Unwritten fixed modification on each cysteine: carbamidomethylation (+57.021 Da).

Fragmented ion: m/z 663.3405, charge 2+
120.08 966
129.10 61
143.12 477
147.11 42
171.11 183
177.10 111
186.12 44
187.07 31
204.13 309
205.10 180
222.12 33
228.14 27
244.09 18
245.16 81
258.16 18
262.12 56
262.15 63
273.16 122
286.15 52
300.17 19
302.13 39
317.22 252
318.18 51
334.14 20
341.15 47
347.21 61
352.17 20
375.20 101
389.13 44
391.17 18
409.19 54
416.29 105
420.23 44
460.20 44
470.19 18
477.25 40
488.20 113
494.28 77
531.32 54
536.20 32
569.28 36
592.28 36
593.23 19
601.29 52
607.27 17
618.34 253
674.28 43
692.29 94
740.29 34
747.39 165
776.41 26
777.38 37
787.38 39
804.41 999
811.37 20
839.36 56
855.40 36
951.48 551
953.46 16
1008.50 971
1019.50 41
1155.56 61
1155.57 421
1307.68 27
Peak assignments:
| m/z | ion |
|---|---|
| 120.08 | Imm-F |
| 129.10 | y(1)-18 |
| 143.12 | a(2) |
| 147.11 | y(1) |
| 171.11 | b(2) |
| 177.10 | int(FG-28) |
| 186.12 | y(2)-18 |
| 187.07 | int(GE) |
| 204.13 | y(2) |
| 205.10 | int(FG) |
| 262.12 | int(GFG) |
| 300.17 | b(3)-18 |
| 302.13 | int(SDV) |
| 317.22 | y(3) |
| 318.18 | b(3) |
| 334.14 | int(FGE) |
| 347.21 | a(4) |
| 352.17 | int(FGF) |
| 375.20 | b(4) |
| 389.13 | int(GESD) |
| 409.19 | int(FGFG) |
| 416.29 | y(4) |
| 531.32 | y(5) |
| 569.28 | y(11)-18^2+ |
| 618.34 | y(6) |
| 747.39 | y(7) |
| 787.38 | y(8)-17 |
| 804.41 | y(8) |
| 951.48 | y(9) |
| 1008.50 | y(10) |
| 1155.56 | y(11) |
Assignment: GIFGFGESDVIGK (confidence 99%)
Mods: none
Elemental formula: C61H92N14O19
Share of listed intensity explained: 78%
Bond coverage: 11 of 12
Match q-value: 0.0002
Taxon: Trichoplusia ni
Stretches of unproven order: G1-I2

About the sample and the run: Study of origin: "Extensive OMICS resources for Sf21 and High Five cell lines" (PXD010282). Organisms in this study: Spodoptera frugiperda and Trichoplusia ni. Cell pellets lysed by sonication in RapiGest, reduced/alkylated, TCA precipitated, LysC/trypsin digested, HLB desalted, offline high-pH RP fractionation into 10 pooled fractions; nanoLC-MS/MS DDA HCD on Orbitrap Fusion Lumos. Sample conditions: strain: High Five; material: cells; extract: tryptic peptides, high pH reversed-phase prefractionated; method: MaxQuant Andromeda peak list, HCD FTMS. Protease used: trypsin. These are deconvoluted peaks, so an ion of higher charge, the precursor included, can appear at its 1+ m/z.